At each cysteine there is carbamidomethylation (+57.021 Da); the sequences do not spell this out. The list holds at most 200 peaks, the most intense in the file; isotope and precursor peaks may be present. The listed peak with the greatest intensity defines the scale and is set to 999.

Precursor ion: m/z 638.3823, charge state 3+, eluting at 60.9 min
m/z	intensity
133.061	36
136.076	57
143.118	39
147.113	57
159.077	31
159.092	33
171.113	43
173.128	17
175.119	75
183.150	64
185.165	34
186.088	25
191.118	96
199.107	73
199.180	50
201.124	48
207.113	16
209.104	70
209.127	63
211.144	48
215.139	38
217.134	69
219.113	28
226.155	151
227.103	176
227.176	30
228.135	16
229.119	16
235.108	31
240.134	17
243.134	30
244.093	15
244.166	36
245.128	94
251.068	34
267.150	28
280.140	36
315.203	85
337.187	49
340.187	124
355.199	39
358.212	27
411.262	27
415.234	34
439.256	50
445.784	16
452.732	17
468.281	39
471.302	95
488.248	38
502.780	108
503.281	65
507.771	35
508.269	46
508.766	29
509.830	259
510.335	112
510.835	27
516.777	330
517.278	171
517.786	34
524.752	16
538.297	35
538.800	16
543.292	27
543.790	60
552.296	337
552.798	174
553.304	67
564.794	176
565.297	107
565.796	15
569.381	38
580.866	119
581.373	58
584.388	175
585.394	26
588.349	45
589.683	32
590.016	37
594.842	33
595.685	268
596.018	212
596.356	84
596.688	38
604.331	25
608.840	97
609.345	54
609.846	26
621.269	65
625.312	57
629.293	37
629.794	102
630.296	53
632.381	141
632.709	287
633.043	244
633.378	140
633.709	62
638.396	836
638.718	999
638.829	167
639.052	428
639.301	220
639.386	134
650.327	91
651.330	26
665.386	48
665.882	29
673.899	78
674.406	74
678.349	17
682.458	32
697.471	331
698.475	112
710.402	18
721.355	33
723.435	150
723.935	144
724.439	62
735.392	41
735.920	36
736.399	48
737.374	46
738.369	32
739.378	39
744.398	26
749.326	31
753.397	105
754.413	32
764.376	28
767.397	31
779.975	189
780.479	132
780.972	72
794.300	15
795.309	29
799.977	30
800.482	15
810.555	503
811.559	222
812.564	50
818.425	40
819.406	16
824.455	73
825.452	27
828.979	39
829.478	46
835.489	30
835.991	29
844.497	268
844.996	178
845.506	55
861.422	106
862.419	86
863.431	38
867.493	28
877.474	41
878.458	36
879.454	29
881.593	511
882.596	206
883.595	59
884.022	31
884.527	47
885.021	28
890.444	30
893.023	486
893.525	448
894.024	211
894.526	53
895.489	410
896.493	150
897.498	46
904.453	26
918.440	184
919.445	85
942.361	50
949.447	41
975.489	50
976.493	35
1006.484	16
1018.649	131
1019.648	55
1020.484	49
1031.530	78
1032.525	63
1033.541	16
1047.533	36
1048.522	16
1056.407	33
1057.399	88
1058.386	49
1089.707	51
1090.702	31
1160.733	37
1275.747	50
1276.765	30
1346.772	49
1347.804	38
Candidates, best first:
- KPEIVADAAHAILIRPAK (confidence 99%)
Modified residues: none | Mass error: -0.4 ppm | Intensity explained: 59% | Bond coverage: 16 of 17 | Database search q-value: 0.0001
Fragment matches: 147.11 -> y1; 315.20 -> y3; 471.30 -> y4; 584.39 -> y5; 697.47 -> y6; 810.56 -> y7; 881.59 -> y8; 1018.65 -> y9; 509.83 -> y9^2; 1160.73 -> y11; 580.87 -> y11^2; 1275.75 -> y12; 673.90 -> y13^2; 723.44 -> y14^2; 779.98 -> y15^2; 844.50 -> y16^2; 893.02 -> y17^2; 595.69 -> y17^3; 226.16 -> b2; 355.20 -> b3; 468.28 -> b4; 824.46 -> b8; 895.49 -> b9; 516.78 -> b10^2; 552.30 -> b11^2; 608.84 -> b12^2; 665.39 -> b13^2; 799.98 -> b15^2; 884.02 -> b17^2; 201.12 -> y2-NH3; 835.49 -> y16-H2O^2; 209.13 -> b2-NH3; 337.19 -> b3-H2O; 877.47 -> b9-H2O; 878.46 -> b9-NH3; 507.77 -> b10-H2O^2; 508.27 -> b10-NH3^2; 543.29 -> b11-H2O^2; 867.49 -> a9; 632.38 -> precursor-H2O^3; 632.71 -> precursor-NH3^3; 143.12 -> VA-CO internal; 171.11 -> VA internal; 199.11 -> PE-CO internal; 199.18 -> IL-CO internal; 209.10 -> AH internal; 215.14 -> EI-CO internal; 227.10 -> PE internal; 227.18 -> IL internal; 243.13 -> EI internal; 280.14 -> AAH internal; 340.19 -> PEI internal; 439.26 -> PEIV internal; 508.77 -> b10-NH3^2 iso1; 510.34 -> y9^2 iso1; 510.84 -> y9^2 iso2; 517.28 -> b10^2 iso1; 552.80 -> b11^2 iso1; 553.30 -> b11^2 iso2; 581.37 -> y11^2 iso1; 585.39 -> y5 iso1; 596.02 -> y17^3 iso1; 596.36 -> y17^3 iso2; 596.69 -> y17^3 iso3; 609.35 -> b12^2 iso1; 609.85 -> b12^2 iso2; 633.04 -> precursor-NH3^3 iso1; 633.38 -> precursor-NH3^3 iso2; 633.71 -> precursor-NH3^3 iso3; 665.88 -> b13^2 iso1; 674.41 -> y13^2 iso1; 698.48 -> y6 iso1; 723.94 -> y14^2 iso1; 724.44 -> y14^2 iso2; 780.48 -> y15^2 iso1; 800.48 -> b15^2 iso1; 811.56 -> y7 iso1; 812.56 -> y7 iso2; 825.45 -> b8 iso1; 835.99 -> y16-H2O^2 iso1; 845.00 -> y16^2 iso1; 879.45 -> b9-NH3 iso1; 882.60 -> y8 iso1; 883.60 -> y8 iso2; 884.53 -> b17^2 iso1; 893.53 -> y17^2 iso1; 894.02 -> y17^2 iso2; 894.53 -> y17^2 iso3; 896.49 -> b9 iso1; 897.50 -> b9 iso2; 1019.65 -> y9 iso1

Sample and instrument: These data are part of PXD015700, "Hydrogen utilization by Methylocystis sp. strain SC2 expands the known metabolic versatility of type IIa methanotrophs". The sample material stems from Methylocystis hydrogenophila. Sample details: strain: SC2; material: cells. Digestion of the proteins employed trypsin. Source instrument: Q Exactive.